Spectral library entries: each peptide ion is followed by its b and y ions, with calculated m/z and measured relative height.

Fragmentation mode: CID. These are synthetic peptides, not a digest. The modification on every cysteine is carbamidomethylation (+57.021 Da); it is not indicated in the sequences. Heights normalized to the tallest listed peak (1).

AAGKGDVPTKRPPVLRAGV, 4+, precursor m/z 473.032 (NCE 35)
(143.081,0.01) "b2"
(175.108,0.01) "y2"
(193.113,0.01) "b5 2+"
(200.103,0.01) "b3"
(246.145,0.01) "y3"
(250.627,0.01) "b6 2+"
(258.169,0.01) "y5 2+"
(300.161,0.01) "b7 2+"
(309.175,0.01) "b10 3+"
(322.207,0.01) "y9 3+"
(328.198,0.01) "b4"
(348.687,0.01) "b8 2+"
(356.229,0.01) "y7 2+"
(361.209,0.01) "b11 3+"
(364.905,0.01) "y10 3+"
(385.219,0.01) "b5"
(398.587,0.02) "y11 3+"
(399.211,0.01) "b9 2+"
(402.246,0.01) "y4"
(404.756,0.02) "y8 2+"
(425.910,0.01) "b13 3+"
(430.938,0.49) "y12 3+"
(463.259,0.01) "b10 2+"
(463.961,1.00) "y13 3+"
(482.806,0.02) "y9 2+"
(496.628,0.01) "b15 3+"
(500.246,0.33) "b6"
(502.303,0.01) "y14 3+"
(515.330,0.03) "y5"
(521.311,0.09) "y15 3+"
(541.309,0.01) "b11 2+"
(546.854,0.06) "y10 2+"
(548.662,0.01) "b16 3+"
(564.009,0.03) "y16 3+"
(572.341,0.01) "b17 3+"
(583.016,0.39) "y17 3+"
(589.836,0.01) "b12 2+"
(591.348,0.01) "b18 3+"
(597.378,0.09) "y11 2+"
(599.315,0.07) "b7"
(606.695,0.09) "y18 3+"
(614.398,0.01) "y6"
(645.904,0.22) "y12 2+"
(695.438,0.02) "y13 2+"
(696.367,0.01) "b8"
(711.451,0.01) "y7"
(744.438,0.01) "b15 2+"
(752.952,0.01) "y14 2+"
(781.462,0.03) "y15 2+"
(797.415,0.01) "b9"
(808.504,0.01) "y8"
(822.489,0.01) "b16 2+"
(909.539,0.01) "y18 2+"
(925.510,0.01) "b10"
(964.605,0.01) "y9"

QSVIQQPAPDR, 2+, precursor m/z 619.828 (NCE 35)
(175.119,0.01) "y1"
(216.098,0.03) "b2"
(278.148,0.01) "y5 2+"
(290.146,0.01) "y2"
(315.166,0.07) "b3"
(342.177,0.01) "y6 2+"
(387.199,0.29) "y3"
(406.206,0.03) "y7 2+"
(428.250,0.06) "b4"
(458.236,0.05) "y4"
(462.749,0.04) "y8 2+"
(512.283,0.02) "y9 2+"
(555.289,1.00) "y5"
(556.309,0.28) "b5"
(683.347,0.33) "y6"
(684.367,0.21) "b6"
(781.420,0.01) "b7"
(811.406,0.29) "y7"
(852.457,0.08) "b8"
(924.490,0.18) "y8"
(949.510,0.01) "b9"
(1023.558,0.08) "y9"
(1064.537,0.02) "b10"
(1110.590,0.01) "y10"

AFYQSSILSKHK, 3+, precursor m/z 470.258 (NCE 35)
(142.589,0.01) "y2 2+"
(147.113,0.02) "y1"
(219.113,1.00) "b2"
(250.153,0.01) "y4 2+"
(284.172,0.07) "y2"
(306.695,0.03) "y5 2+"
(382.176,0.14) "b3"
(406.753,0.06) "y7 2+"
(412.267,0.02) "y3"
(499.299,0.05) "y4"
(510.235,0.05) "b4"
(563.301,0.03) "b10 2+"
(612.383,0.05) "y5"
(631.830,0.05) "b11 2+"
(669.364,0.68) "y11 2+"
(684.299,0.01) "b6"
(725.467,0.01) "y6"
(797.383,0.01) "b7"
(812.499,0.01) "y7"
(899.531,0.03) "y8"
(910.467,0.01) "b8"
(997.499,0.01) "b9"
(1027.589,0.01) "y9"
(1125.594,0.01) "b10"

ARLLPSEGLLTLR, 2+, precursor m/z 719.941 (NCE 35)
(228.146,0.08) "b2"
(288.203,0.02) "y2"
(341.230,0.04) "b3"
(384.224,0.01) "b7 2+"
(389.251,0.04) "y3"
(401.245,0.01) "y7 2+"
(412.735,0.03) "b8 2+"
(444.761,0.01) "y8 2+"
(454.314,0.17) "b4"
(469.277,0.04) "b9 2+"
(493.287,0.07) "y9 2+"
(502.335,0.04) "y4"
(525.819,0.02) "b10 2+"
(549.830,0.03) "y10 2+"
(551.366,0.01) "b5"
(576.343,0.04) "b11 2+"
(606.372,0.02) "y11 2+"
(615.419,0.01) "y5"
(632.885,0.02) "b12 2+"
(638.398,0.05) "b6"
(672.440,0.49) "y6"
(684.422,0.02) "y12 2+"
(767.441,0.32) "b7"
(801.483,0.06) "y7"
(824.462,0.08) "b8"
(888.515,0.06) "y8"
(937.547,0.17) "b9"
(985.568,1.00) "y9"
(1050.631,0.18) "b10"
(1098.652,0.17) "y10"
(1151.678,0.10) "b11"
(1211.736,0.38) "y11"
(1264.762,0.18) "b12"

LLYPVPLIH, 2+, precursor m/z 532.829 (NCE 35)
(156.077,0.01) "y1"
(227.175,0.22) "b2"
(269.161,0.01) "y2"
(289.687,0.01) "y5 2+"
(338.213,0.03) "y6 2+"
(390.239,0.36) "b3"
(419.745,0.89) "y7 2+"
(476.287,0.01) "y8 2+"
(479.298,0.07) "y4"
(487.292,0.01) "b4"
(578.366,0.01) "y5"
(586.360,0.02) "b5"
(675.419,1.00) "y6"
(683.413,0.01) "b6"
(796.497,0.01) "b7"
(838.482,0.42) "y7"
(909.581,0.01) "b8"
(951.566,0.01) "y8"

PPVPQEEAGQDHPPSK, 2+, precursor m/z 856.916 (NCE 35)
(294.181,0.08) "b3"
(331.198,0.08) "y3"
(391.234,0.01) "b4"
(428.250,0.56) "y4"
(433.212,0.01) "y8 2+"
(519.293,0.02) "b5"
(533.252,0.01) "y10 2+"
(565.309,0.46) "y5"
(597.773,0.01) "y11 2+"
(643.294,0.11) "b12 2+"
(648.335,0.05) "b6"
(661.802,0.01) "y12 2+"
(680.336,0.03) "y6"
(691.820,0.08) "b13 2+"
(710.329,0.30) "y13 2+"
(740.347,0.02) "b14 2+"
(759.863,0.08) "y14 2+"
(777.378,0.08) "b7"
(783.863,0.13) "b15 2+"
(808.389,0.08) "y15 2+"
(808.395,0.08) "y7"
(848.415,0.61) "b8"
(865.416,0.03) "y8"
(905.436,0.02) "b9"
(936.453,0.06) "y9"
(1033.495,0.04) "b10"
(1065.496,0.06) "y10"
(1148.522,0.97) "b11"
(1194.539,0.03) "y11"
(1285.581,1.00) "b12"
(1322.597,0.01) "y12"
(1382.634,0.02) "b13"
(1419.650,0.36) "y13"
(1518.718,0.01) "y14"
(1615.771,0.01) "y15"

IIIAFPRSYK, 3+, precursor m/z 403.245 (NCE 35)
(147.113,0.01) "y1"
(199.108,0.13) "y3 2+"
(227.175,0.11) "b2"
(310.176,0.01) "y2"
(325.685,0.01) "y5 2+"
(340.259,0.01) "b3"
(397.208,0.01) "y3"
(399.219,0.01) "y6 2+"
(411.297,0.01) "b4"
(434.737,0.06) "y7 2+"
(491.279,1.00) "y8 2+"
(531.311,0.01) "b9 2+"
(547.821,0.08) "y9 2+"
(553.309,0.01) "y4"
(558.365,0.01) "b5"
(650.362,0.01) "y5"
(655.418,0.01) "b6"
(797.430,0.01) "y6"
(868.468,0.01) "y7"

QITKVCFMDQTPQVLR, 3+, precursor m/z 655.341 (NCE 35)
(236.150,0.01) "b4 2+"
(242.150,0.02) "b2"
(258.169,0.01) "y4 2+"
(285.684,0.01) "b5 2+"
(288.203,0.06) "y2"
(306.695,0.25) "y5 2+"
(343.198,0.03) "b3"
(357.219,0.06) "y6 2+"
(387.271,0.04) "y3"
(421.248,0.02) "y7 2+"
(439.234,0.02) "b7 2+"
(478.762,0.03) "y8 2+"
(504.754,0.04) "b8 2+"
(515.330,0.06) "y4"
(544.282,0.30) "y9 2+"
(562.267,0.07) "b9 2+"
(570.361,0.07) "b5"
(612.383,1.00) "y5"
(617.816,0.18) "y10 2+"
(676.820,0.17) "b11 2+"
(697.831,0.05) "y11 2+"
(713.430,0.32) "y6"
(725.347,0.03) "b12 2+"
(730.392,0.02) "b6"
(747.366,0.03) "y12 2+"
(789.376,0.03) "b13 2+"
(811.413,0.04) "y13 2+"
(838.910,0.04) "b14 2+"
(841.489,0.19) "y7"
(861.937,0.28) "y14 2+"
(877.460,0.03) "b7"
(895.452,0.08) "b15 2+"
(956.516,0.14) "y8"
(1008.501,0.03) "b8"
(1087.556,0.03) "y9"
(1123.527,0.02) "b9"
(1234.625,0.05) "y10"
(1251.586,0.01) "b10"
(1352.634,0.02) "b11"
(1449.687,0.01) "b12"

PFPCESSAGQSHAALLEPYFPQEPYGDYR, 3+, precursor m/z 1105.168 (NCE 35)
(338.182,0.08) "y2"
(385.677,0.01) "y6 2+"
(453.209,0.01) "y3"
(502.212,0.01) "b4"
(510.231,0.01) "y4"
(514.228,0.01) "y8 2+"
(562.754,0.02) "y9 2+"
(631.254,0.04) "b5"
(636.288,0.07) "y10 2+"
(643.267,0.02) "b12 2+"
(673.294,0.02) "y5"
(678.786,0.02) "b13 2+"
(714.304,0.10) "b14 2+"
(717.820,0.03) "y11 2+"
(718.286,0.03) "b6"
(766.346,0.39) "y12 2+"
(770.347,0.56) "y6"
(770.846,0.14) "b15 2+"
(827.388,0.24) "b16 2+"
(830.868,0.05) "y13 2+"
(876.356,0.03) "b8"
(887.410,0.02) "y14 2+"
(891.909,0.58) "b17 2+"
(899.389,0.11) "y7"
(933.377,0.02) "b9"
(940.436,0.09) "b18 2+"
(979.470,0.02) "y16 2+"
(1021.967,0.21) "b19 2+"
(1027.448,0.04) "y8"
(1061.436,0.05) "b10"
(1095.502,0.24) "b20 2+"
(1124.501,0.92) "y9"
(1144.028,0.01) "b21 2+"
(1148.468,0.01) "b11"
(1208.057,0.03) "b22 2+"
(1219.574,0.08) "y21 2+"
(1255.093,0.04) "y22 2+"
(1271.569,0.23) "y10"
(1272.579,0.35) "b23 2+"
(1285.527,0.04) "b12"
(1298.609,0.03) "y23 2+"
(1342.125,0.08) "y24 2+"
(1356.564,0.04) "b13"
(1402.637,0.03) "b25 2+"
(1406.646,0.13) "y25 2+"
(1427.601,0.05) "b14"
(1431.147,0.01) "b26 2+"
(1434.632,0.04) "y11"
(1486.661,0.04) "y26 2+"
(1488.661,0.27) "b27 2+"
(1531.685,1.00) "y12"
(1535.188,0.75) "y27 2+"
(1540.685,0.05) "b15"
(1570.193,0.02) "b28 2+"
(1608.722,0.02) "y28 2+"
(1653.769,0.07) "b16"
(1660.728,0.17) "y13"
(1773.812,0.07) "y14"
(1782.812,0.24) "b17"
(1879.864,0.01) "b18"
(1886.896,0.03) "y15"
(1957.933,0.01) "y16"

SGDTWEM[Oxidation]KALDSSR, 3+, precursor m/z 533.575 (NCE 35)
(175.095,0.03) "y3 2+"
(175.119,0.03) "y1"
(260.088,0.14) "b3"
(262.151,0.04) "y2"
(289.151,0.03) "y5 2+"
(324.669,0.02) "y6 2+"
(349.183,0.23) "y3"
(361.135,0.16) "b4"
(388.717,0.09) "y7 2+"
(462.234,0.20) "y8 2+"
(464.210,1.00) "y4"
(476.197,0.13) "b8 2+"
(511.716,0.48) "b9 2+"
(526.756,0.32) "y9 2+"
(547.215,0.07) "b5"
(568.258,0.37) "b10 2+"
(577.294,0.58) "y5"
(619.795,0.73) "y10 2+"
(625.772,0.17) "b11 2+"
(648.331,0.10) "y6"
(669.288,0.07) "b12 2+"
(670.319,0.59) "y11 2+"
(676.257,0.06) "b6"
(712.804,0.02) "b13 2+"
(727.833,0.69) "y12 2+"
(756.343,0.15) "y13 2+"
(776.426,0.01) "y7"
(823.293,0.04) "b7"
(923.461,0.01) "y8"
(951.388,0.02) "b8"
(1022.425,0.09) "b9"
(1052.504,0.01) "y9"
(1135.509,0.01) "b10"
(1238.583,0.01) "y10"

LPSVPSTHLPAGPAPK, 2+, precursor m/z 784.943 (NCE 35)
(244.166,0.04) "y2"
(298.176,0.03) "b3"
(315.203,0.01) "y3"
(375.729,0.01) "y8 2+"
(397.245,0.08) "b4"
(410.222,0.02) "b8 2+"
(412.255,0.05) "y4"
(444.259,0.01) "y9 2+"
(469.277,0.04) "y5"
(494.782,0.04) "y10 2+"
(515.290,0.01) "b10 2+"
(538.298,0.04) "y11 2+"
(540.314,0.03) "y6"
(579.319,0.01) "b12 2+"
(581.329,0.03) "b6"
(586.825,0.46) "y12 2+"
(627.846,0.02) "b13 2+"
(636.359,0.15) "y13 2+"
(637.367,0.37) "y7"
(663.364,0.08) "b14 2+"
(679.875,0.21) "y14 2+"
(682.377,0.02) "b7"
(728.401,0.27) "y15 2+"
(750.451,0.15) "y8"
(819.436,0.03) "b8"
(887.510,0.09) "y9"
(932.520,0.14) "b9"
(988.557,0.04) "y10"
(1029.573,0.01) "b10"
(1075.589,0.06) "y11"
(1100.610,0.06) "b11"
(1157.631,0.03) "b12"
(1172.642,1.00) "y12"
(1254.684,0.01) "b13"
(1271.711,0.04) "y13"
(1325.721,0.09) "b14"
(1358.743,0.07) "y14"
(1422.774,0.02) "b15"
(1455.795,0.01) "y15"

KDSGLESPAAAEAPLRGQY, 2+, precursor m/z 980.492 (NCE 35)
(310.140,0.01) "y2"
(331.161,0.02) "b3"
(367.161,0.01) "y3"
(388.183,0.01) "b4"
(443.219,0.01) "b9 2+"
(501.267,0.04) "b5"
(514.256,0.01) "b11 2+"
(523.262,0.06) "y4"
(538.280,0.01) "y10 2+"
(614.296,0.01) "b13 2+"
(622.325,0.01) "y12 2+"
(630.309,0.15) "b6"
(636.346,0.02) "y5"
(665.841,0.01) "y13 2+"
(717.341,0.18) "b7"
(719.365,0.01) "b15 2+"
(730.362,0.01) "y14 2+"
(733.399,0.54) "y6"
(797.415,0.13) "b16 2+"
(804.436,0.58) "y7"
(814.394,0.02) "b8"
(815.415,0.01) "y16 2+"
(825.926,0.03) "b17 2+"
(858.931,0.06) "y17 2+"
(885.431,0.07) "b9"
(889.955,0.24) "b18 2+"
(916.445,0.05) "y18 2+"
(933.479,0.23) "y8"
(956.468,0.13) "b10"
(1004.516,0.35) "y9"
(1027.505,0.10) "b11"
(1075.553,0.23) "y10"
(1146.590,0.09) "y11"
(1156.548,0.23) "b12"
(1227.585,0.24) "b13"
(1243.643,1.00) "y12"
(1324.638,0.01) "b14"
(1330.675,0.70) "y13"
(1437.722,0.04) "b15"
(1459.718,0.23) "y14"
(1572.802,0.04) "y15"
(1593.823,0.01) "b16"
(1629.823,0.04) "y16"
(1650.845,0.01) "b17"
(1716.855,0.11) "y17"
(1778.903,0.01) "b18"
(1831.882,0.05) "y18"

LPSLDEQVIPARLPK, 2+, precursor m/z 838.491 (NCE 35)
(244.166,0.01) "y2"
(298.176,0.01) "b3"
(357.250,0.02) "y3"
(397.766,0.01) "y7 2+"
(411.260,0.01) "b4"
(447.300,0.01) "y8 2+"
(511.329,0.01) "y9 2+"
(513.351,0.03) "y4"
(526.287,0.09) "b5"
(575.851,0.03) "y10 2+"
(584.388,0.02) "y5"
(633.364,0.01) "y11 2+"
(655.330,0.03) "b6"
(660.370,0.05) "b12 2+"
(681.441,1.00) "y6"
(689.906,0.03) "y12 2+"
(716.912,0.02) "b13 2+"
(733.422,0.08) "y13 2+"
(765.438,0.05) "b14 2+"
(781.949,0.16) "y14 2+"
(783.388,0.06) "b7"
(794.525,0.27) "y7"
(882.457,0.18) "b8"
(893.593,0.13) "y8"
(995.541,0.23) "b9"
(1021.652,0.07) "y9"
(1092.594,0.01) "b10"
(1150.694,0.12) "y10"
(1163.631,0.02) "b11"
(1265.721,0.04) "y11"
(1319.732,0.03) "b12"
(1378.805,0.01) "y12"
(1432.816,0.10) "b13"
(1465.837,0.03) "y13"
(1529.869,0.01) "b14"
(1562.890,0.01) "y14"

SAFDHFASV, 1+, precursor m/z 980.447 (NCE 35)
(276.155,0.01) "y3"
(306.145,0.01) "b3"
(421.172,0.01) "b4"
(423.224,0.01) "y4"
(558.231,0.26) "b5"
(560.283,0.14) "y5"
(675.310,0.07) "y6"
(705.299,0.98) "b6"
(776.336,1.00) "b7"
(822.378,0.09) "y7"
(863.368,0.72) "b8"
(893.415,0.01) "y8"